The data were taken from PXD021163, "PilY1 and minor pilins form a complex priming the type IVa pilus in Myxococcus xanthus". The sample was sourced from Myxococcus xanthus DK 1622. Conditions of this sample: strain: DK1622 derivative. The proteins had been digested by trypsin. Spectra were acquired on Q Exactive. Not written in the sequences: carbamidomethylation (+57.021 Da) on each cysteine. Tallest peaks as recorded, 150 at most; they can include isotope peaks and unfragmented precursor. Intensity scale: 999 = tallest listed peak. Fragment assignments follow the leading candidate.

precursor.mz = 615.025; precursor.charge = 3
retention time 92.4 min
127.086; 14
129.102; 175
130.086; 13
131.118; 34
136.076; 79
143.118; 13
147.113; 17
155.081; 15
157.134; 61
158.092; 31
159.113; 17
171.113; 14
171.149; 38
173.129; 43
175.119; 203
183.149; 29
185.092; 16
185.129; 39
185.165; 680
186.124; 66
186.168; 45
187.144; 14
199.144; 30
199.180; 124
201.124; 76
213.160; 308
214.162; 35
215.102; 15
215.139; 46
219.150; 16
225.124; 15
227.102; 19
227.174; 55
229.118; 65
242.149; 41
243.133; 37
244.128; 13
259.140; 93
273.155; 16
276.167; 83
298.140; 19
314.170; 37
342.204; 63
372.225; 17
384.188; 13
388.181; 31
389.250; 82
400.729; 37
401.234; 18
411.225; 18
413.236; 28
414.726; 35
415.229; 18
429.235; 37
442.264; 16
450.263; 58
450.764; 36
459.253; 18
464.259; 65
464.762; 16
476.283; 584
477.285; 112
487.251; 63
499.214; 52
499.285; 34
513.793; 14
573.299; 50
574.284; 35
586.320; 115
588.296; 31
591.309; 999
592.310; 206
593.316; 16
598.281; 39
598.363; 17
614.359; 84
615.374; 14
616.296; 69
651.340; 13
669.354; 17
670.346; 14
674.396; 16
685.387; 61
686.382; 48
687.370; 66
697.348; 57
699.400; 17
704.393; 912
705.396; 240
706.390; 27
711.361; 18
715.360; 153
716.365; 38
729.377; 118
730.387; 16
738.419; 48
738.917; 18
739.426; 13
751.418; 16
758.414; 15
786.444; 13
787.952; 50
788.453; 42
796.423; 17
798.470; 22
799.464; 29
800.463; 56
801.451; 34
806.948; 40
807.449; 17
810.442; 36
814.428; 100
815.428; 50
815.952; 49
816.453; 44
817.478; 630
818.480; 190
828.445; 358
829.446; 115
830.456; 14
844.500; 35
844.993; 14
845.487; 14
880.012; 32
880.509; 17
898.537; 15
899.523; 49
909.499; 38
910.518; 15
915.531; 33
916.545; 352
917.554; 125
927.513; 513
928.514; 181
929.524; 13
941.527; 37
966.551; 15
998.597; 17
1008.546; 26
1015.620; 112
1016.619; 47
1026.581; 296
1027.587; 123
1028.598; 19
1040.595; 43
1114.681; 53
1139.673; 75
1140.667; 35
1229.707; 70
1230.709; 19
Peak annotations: y1 at 175.12, y2 at 276.17, y3 at 389.25, y4 at 476.28, y5 at 591.31, y6 at 704.39, y7 at 817.48, y8 at 916.55, y9 at 1015.62, y10 at 1114.68, y11 at 1229.71, y15++ at 815.95, b2 at 213.16, b3 at 342.20, b4 at 429.24, b7 at 729.38, b8 at 828.45, b8++ at 414.73, b9 at 927.51, b9++ at 464.26, b10 at 1026.58, b10++ at 513.79, b11 at 1139.67, y1-NH3 at 158.09, y2-NH3 at 259.14, y3-NH3 at 372.23, y3-H2O++ at 186.12, y4-NH3 at 459.25, y5-H2O at 573.30, y5-NH3 at 574.28, y6-H2O at 686.38, y6-NH3 at 687.37, y7-H2O at 799.46, y7-NH3++ at 400.73, y8-H2O at 898.54, y8-NH3 at 899.52, y8-NH3++ at 450.26, y13-NH3++ at 699.40, y15-H2O++ at 806.95, b4-H2O at 411.23, b7-H2O at 711.36, b8-H2O at 810.44, b9-H2O at 909.50, a2 at 185.17, internal VV-CO at 171.15, internal SI-CO at 173.13, internal IT-CO at 187.14, internal VV at 199.14, internal LL-CO at 199.18, internal SI at 201.12, internal DV at 215.10, internal IT at 215.14, internal LL at 227.17, internal VE at 229.12, internal KD at 244.13, internal SGK at 273.16, internal DVV at 314.17, internal SGKD at 388.18, internal DVVV at 413.24, internal KDVV at 442.26, a2 iso1 at 186.17, b2 iso1 at 214.16, y7-NH3++ iso1 at 401.23, b8++ iso1 at 415.23, y8-NH3++ iso1 at 450.76, b9++ iso1 at 464.76, y4 iso1 at 477.29, y5 iso1 at 592.31, y5 iso2 at 593.32, y6 iso1 at 705.40, y15-H2O++ iso1 at 807.45, y15++ iso1 at 816.45, y7 iso1 at 818.48, b8 iso1 at 829.45, b8 iso2 at 830.46, y8 iso1 at 917.55, b9 iso1 at 928.51, b9 iso2 at 929.52, y9 iso1 at 1016.62, b10 iso1 at 1027.59, b10 iso2 at 1028.60, b11 iso1 at 1140.67, y11 iso1 at 1230.71
Possible identities: {"LVESGKDVVVLLDSITR": "99%"}
Elemental formula: C81H143N21O27
Calculated monoisotopic mass: 1842.0462 Da
Share of listed intensity explained: 80%
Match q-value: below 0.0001
Protein match: Transcription termination factor Rho (rho, Q1D9H4)
Location: 403-419
Protein's organism: Myxococcus xanthus
Observed mass: 1842.053 Da
Order taken from the database: L1-V2, G5-K6